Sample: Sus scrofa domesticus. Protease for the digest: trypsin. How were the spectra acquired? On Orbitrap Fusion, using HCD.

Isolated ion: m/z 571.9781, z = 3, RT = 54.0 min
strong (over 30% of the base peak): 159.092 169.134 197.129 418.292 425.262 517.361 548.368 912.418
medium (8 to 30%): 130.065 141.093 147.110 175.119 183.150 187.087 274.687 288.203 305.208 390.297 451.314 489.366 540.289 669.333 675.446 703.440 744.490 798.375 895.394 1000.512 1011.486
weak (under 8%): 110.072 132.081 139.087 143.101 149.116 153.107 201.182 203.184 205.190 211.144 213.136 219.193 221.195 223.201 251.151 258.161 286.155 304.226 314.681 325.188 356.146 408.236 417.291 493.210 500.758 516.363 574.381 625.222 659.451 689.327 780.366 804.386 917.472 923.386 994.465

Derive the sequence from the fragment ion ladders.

Since the precursor at m/z 571.9781 has charge 3+, its neutral mass is 1712.912 Da.

Here is the y series, read from the C-terminus and starting from water plus a proton (19.018):
y1 175.119: +156.101 = R
y2 288.203: +113.084 = L/I
y3 425.262: +137.059 = H
y4 540.289: +115.027 = D
y5 669.333: +129.044 = E
y6 798.375: +129.042 = E
y7 912.418: +114.043 = N
y8 1011.486: +99.068 = V
Remainder from the last y ion to MH+: 702.43 = an unassigned stretch

b ladder, read from the N-terminal end, beginning with a proton (1.007):
b2 517.361: +516.354 = a gap that may be L/I + V, after taking off the terminal +304.21 (this step gives no order)
b3 703.440: +186.079 = W

These steps get as far as (516.354 Da)WVNEEDHLR, leaving the gaps open. I and L are not distinguished.

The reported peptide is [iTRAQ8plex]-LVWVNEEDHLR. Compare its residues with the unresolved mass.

[iTRAQ8plex]-LV weighs 516.358, for the gap of 516.354.
Total: 1712.915 Da calculated, 1712.912 Da from the precursor.

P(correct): 0.99
Peak assignments: 110.07 immonium H, 159.09 immonium W, 175.12 y1, 213.14 y3^2, 251.15 int(HL), 258.16 int(VW-CO), 286.16 int(VW), 288.20 y2, 408.24 y3-NH3, 425.26 y3, 489.37 a2, 517.36 b2, 540.29 y4, 669.33 y5, 675.45 a3, 703.44 b3, 780.37 y6-H2O, 798.38 y6, 895.39 y7-NH3, 912.42 y7, 994.47 y8-NH3, 1011.49 y8